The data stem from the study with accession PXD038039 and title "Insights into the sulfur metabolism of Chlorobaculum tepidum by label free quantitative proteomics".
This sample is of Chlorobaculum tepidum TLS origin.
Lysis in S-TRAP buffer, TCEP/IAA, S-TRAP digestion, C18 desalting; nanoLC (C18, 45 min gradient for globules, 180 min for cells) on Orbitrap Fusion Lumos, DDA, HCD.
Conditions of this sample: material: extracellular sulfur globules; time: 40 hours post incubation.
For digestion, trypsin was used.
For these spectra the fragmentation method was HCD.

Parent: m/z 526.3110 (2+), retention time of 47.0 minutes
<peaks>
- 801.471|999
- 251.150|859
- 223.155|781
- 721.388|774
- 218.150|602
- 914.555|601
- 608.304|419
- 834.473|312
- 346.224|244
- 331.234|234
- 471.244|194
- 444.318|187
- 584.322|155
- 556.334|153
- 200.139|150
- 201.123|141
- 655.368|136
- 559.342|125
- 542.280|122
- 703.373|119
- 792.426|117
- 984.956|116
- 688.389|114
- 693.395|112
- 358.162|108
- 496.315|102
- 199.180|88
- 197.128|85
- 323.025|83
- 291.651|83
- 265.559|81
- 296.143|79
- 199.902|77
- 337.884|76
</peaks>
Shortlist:
1. HLLEDLLAK | very high
Bond coverage: 7 of 8
Taxon: Chlorobaculum tepidum
Measured neutral mass: 1050.607 Da
Marked peaks:
ion	m/z
y2-H2O	200.14
y2-NH3	201.12
y2	218.15
a2	223.16
b2	251.15
y3	331.23
b3-H2O	346.22
internal LED	358.16
y4	444.32
internal LLED	471.24
y5	559.34
b5	608.30
y6	688.39
a6	693.40
b6-H2O	703.37
b6	721.39
y7	801.47
b7	834.47
y8	914.56